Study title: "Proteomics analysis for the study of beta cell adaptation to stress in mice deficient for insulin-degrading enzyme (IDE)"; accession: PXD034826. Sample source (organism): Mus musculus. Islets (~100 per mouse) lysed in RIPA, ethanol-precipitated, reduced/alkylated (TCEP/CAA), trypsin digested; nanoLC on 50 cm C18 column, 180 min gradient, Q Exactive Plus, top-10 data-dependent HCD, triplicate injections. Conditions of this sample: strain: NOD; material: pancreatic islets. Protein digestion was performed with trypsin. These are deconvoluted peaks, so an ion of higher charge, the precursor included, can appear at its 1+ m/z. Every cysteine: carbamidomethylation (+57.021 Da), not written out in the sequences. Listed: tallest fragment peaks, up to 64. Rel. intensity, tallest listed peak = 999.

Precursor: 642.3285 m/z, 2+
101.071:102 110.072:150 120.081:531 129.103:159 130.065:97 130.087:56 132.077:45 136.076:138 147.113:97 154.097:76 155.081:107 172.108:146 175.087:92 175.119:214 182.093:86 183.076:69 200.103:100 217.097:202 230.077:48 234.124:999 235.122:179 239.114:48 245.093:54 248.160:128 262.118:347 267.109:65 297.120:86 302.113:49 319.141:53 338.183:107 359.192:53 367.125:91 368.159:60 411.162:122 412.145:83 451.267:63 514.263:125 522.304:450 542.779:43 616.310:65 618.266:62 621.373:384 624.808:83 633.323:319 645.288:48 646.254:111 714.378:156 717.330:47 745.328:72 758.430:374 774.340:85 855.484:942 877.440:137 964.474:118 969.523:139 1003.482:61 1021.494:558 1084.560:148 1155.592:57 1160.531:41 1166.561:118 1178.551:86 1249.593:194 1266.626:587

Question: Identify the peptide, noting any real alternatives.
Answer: QADNPHVALYR
Match confidence: 0.99

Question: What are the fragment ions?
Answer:
855.48 → y7
522.30 → y4
621.37 → y5
758.43 → y6
633.32 → precursor-H2O^2
175.12 → y1
110.07 → H immonium
1084.56 → y9
172.11 → a2
969.52 → y8
136.08 → Y immonium
411.16 → b4-H2O
646.25 → b6-NH3
338.18 → y2
101.07 → a1
200.10 → b2
182.09 → b2-H2O
297.12 → b3-H2O
412.15 → b4-NH3
745.33 → b7-NH3
183.08 → b2-NH3
451.27 → y3
1155.59 → y10
230.08 → int DN
542.78 → y9^2